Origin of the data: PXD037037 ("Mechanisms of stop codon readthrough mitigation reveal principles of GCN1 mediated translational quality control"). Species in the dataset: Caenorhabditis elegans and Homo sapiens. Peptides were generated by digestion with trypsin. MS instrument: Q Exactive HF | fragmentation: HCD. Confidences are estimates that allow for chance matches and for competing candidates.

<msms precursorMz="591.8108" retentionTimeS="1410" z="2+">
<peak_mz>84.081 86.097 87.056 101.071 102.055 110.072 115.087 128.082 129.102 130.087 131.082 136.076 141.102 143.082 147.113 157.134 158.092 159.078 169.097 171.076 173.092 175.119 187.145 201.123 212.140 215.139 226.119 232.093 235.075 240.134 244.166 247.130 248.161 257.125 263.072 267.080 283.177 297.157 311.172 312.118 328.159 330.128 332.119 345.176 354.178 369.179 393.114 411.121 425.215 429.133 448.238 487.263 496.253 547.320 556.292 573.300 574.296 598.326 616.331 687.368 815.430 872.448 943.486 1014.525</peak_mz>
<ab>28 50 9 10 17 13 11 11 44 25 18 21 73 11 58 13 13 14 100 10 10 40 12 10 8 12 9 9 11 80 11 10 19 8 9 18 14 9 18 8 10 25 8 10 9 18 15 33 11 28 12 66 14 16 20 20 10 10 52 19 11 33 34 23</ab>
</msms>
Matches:
1. APAAGGAAPAAETK - 99%
PTMs: none
Elemental formula: C50H83N15O18
Mass error: +2.5 ppm
Share of listed intensity explained: 57%
Cleavages seen: 11 of 13
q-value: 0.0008
Source protein: Large ribosomal subunit protein P1 (rplp-1, P91913)
Protein's organism: Caenorhabditis elegans
Neutral mass: 1181.607 Da
Peptide ends: one end was not made by the enzyme
Order taken from the database: P9-A10, A11-E12
Assignments:
immonium K-NH3 84.08
immonium E 102.06
internal-AA-CO 115.09
y1-H2O 129.10
y1-NH3 130.09
a2 141.10
internal-AA 143.08
y1 147.11
b2 169.10
a3 212.14
b3 240.13
y2 248.16
internal-AAGG 257.13
a4 283.18
internal-PAAG 297.16
b4 311.17
internal-PAAGG 354.18
internal-PAAE 369.18
b6 425.22
y4 448.24
b7 496.25
y13(2+) 556.29
y6-H2O 598.33
y6 616.33
y7 687.37
y9 815.43
y10 872.45
y11 943.49
y12 1014.53